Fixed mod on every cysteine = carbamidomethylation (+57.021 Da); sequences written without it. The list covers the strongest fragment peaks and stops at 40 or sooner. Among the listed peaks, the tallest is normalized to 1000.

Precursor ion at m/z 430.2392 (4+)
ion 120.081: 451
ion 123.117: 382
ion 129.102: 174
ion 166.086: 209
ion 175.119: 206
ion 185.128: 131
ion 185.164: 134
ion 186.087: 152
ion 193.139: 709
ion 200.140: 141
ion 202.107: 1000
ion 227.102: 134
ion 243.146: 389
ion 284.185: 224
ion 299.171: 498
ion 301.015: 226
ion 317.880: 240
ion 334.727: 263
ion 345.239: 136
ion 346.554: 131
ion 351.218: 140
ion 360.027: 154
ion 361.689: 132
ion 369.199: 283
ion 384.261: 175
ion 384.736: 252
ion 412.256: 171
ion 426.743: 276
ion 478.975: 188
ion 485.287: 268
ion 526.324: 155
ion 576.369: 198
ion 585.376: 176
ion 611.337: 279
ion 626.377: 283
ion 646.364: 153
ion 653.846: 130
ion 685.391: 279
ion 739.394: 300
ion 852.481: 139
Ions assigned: 175.119: y1 +R, 369.199: y3 +GH, 611.337: y4 +K[GG], 739.394: y5 +Q, 852.481: y6 +I, 426.743: y6(2+), 653.846: y10(2+), 185.128: b2 +LA, 299.171: b3 +N, 412.256: b4 +L, 361.689: y5-17(2+), 384.261: a4
Putative peptide: LANLPEEVIQK[GG]GHR [99%]
Modifications: a diglycine remnant of ubiquitin on K11
Molecular formula: C74H124N24O23
Monoisotopic mass: 1716.9271 Da
Precursor error: +0.3 ppm
Bonds covered: 8 of 13
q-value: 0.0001
Measured neutral mass: 1716.928 Da
Order not fixed by the main ion series: L1-A2, P5-V8, G12-H13

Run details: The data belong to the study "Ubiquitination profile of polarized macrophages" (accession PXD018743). The sample originates from Mus musculus. The sample: material: macrophages; treatment: vehicle (PBS); extract: K-ε-GG ubiquitin remnant peptide enrichment. Proteins were subjected to digestion with trypsin. Instrument: Q Exactive (fragmentation by HCD).